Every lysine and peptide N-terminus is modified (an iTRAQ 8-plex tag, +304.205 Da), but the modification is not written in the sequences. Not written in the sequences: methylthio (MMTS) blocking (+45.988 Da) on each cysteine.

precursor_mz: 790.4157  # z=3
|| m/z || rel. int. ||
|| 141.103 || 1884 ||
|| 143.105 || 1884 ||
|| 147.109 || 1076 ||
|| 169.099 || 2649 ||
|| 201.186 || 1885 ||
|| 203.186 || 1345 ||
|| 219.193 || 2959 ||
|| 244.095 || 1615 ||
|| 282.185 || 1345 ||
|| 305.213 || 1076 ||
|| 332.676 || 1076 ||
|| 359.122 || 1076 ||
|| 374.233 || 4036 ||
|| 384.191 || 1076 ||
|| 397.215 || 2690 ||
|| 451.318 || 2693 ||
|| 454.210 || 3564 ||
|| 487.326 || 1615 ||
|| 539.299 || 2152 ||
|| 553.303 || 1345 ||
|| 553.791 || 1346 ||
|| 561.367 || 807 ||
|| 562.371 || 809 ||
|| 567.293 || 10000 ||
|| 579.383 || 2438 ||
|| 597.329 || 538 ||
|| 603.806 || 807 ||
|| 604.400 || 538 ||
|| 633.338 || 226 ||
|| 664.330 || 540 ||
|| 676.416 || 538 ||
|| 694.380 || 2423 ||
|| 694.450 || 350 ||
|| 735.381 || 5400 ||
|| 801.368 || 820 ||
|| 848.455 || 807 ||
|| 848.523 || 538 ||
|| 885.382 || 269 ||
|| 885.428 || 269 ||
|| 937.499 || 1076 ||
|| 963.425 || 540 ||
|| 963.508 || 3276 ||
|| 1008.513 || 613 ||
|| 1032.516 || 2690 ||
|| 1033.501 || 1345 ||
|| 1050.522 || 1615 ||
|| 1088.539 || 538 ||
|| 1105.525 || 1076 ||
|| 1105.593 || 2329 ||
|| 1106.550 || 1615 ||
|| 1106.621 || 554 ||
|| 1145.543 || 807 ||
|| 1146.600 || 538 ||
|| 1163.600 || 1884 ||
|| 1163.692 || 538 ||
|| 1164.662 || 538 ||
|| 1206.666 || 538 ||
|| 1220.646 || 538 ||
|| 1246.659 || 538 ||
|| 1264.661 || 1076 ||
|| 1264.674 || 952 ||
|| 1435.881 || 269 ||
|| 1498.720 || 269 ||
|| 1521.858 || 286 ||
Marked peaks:
ion	m/z
y1 +K	451.318
y2 +Q	579.383
y5 +NED	937.499
y6 +A	1008.513
y7 +P	1105.593
y7(2+)	553.303
y8(2+) +T	603.806
b1 +C	454.210
b2 +I	567.293
b4 +PA	735.381
b5 +L	848.455
b6 +D	963.508
b7 +S	1050.522
b8 +L	1163.600
b9 +T	1264.661
y2-18	561.367
y7-17	1088.539
b7-18	1032.516
b9-18	1246.659
a2	539.299
NE internal	244.095
NED internal	359.122
cleaved tag	305.213
Top candidate: CIPALDSLTPANEDQK
Certainty: secure
Mods: only the fixed ones
Molecular formula: C87[13C]14H169N25[15N]2O33S2
Mass error: +1.0 ppm
Share of listed intensity explained: 52%
Bond coverage: 12 of 15
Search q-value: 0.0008
Protein: 60 kDa heat shock protein, mitochondrial (HSPD1, P10809)
Protein positions: 447-462
Measured neutral mass: 2368.225 Da
Order not fixed by the main ion series: P3-A4, N12-D14

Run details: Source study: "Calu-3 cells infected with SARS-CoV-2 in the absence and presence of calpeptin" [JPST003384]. The biological material was derived from Homo sapiens. Sample conditions: strain: Calu-3; material: cells. The proteins had been digested by trypsin. Measured on TripleTOF 5600.